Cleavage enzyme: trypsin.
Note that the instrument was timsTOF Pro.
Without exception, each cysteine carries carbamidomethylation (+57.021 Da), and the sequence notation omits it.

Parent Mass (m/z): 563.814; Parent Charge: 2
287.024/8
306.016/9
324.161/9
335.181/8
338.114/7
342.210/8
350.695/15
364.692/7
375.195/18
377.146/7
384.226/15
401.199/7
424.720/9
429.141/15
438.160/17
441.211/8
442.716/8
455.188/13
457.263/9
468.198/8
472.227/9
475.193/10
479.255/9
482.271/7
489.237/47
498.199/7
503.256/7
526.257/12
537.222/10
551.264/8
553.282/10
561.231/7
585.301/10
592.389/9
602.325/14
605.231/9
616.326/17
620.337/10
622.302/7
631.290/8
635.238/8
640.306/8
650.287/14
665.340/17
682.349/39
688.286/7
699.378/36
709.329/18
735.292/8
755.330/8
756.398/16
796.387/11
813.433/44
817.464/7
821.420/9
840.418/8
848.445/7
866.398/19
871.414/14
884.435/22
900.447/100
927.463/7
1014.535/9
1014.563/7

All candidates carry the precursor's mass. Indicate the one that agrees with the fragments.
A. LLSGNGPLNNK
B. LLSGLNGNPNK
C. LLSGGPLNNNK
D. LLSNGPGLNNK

(C)
b and y ion matches: 4 for A, 3 for B, 7 for C and 4 for D.

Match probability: 99%
Identified fragments:
900.447	y(9)
489.237	y(4)
813.433	y(8)
682.349	y(6)-17
699.378	y(6)
375.195	y(3)
756.398	y(7)
602.325	y(5)
796.387	y(8)-17
585.301	y(5)-17